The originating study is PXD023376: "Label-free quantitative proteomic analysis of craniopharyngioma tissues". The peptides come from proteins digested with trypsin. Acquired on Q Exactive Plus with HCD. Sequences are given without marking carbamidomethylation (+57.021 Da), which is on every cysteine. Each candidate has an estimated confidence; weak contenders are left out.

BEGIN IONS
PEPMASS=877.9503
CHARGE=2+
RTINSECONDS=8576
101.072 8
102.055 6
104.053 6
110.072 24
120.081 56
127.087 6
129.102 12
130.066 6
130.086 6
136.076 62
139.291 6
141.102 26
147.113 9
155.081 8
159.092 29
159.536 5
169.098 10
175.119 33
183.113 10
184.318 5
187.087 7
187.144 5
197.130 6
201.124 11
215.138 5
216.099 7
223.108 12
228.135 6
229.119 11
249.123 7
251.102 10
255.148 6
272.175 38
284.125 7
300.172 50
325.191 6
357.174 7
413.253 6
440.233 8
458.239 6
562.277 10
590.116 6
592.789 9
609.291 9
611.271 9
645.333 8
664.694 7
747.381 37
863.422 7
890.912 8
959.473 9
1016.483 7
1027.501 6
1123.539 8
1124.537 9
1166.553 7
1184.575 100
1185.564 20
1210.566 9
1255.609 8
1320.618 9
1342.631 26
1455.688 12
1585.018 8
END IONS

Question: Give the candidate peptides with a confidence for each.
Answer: WLISAPAGPDGVTSPMR
How sure: 98%
Other candidates: nothing close

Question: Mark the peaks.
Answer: 1184.575 y(12); 300.172 b(2); 272.175 a(2); 747.381 y(7); 175.119 y(1); 159.092 W immonium; 1342.631 y(14); 141.102 int(AP-CO); 201.124 int(IS); 183.113 int(IS-H2O); 169.098 int(AP); 959.473 y(9); 592.789 y(12) 2+; 155.081 int(GP); 1255.609 y(13); 1166.553 y(12)-H2O; 1016.483 y(10); 104.053 M immonium; 413.253 b(3); 127.087 int(GP-CO)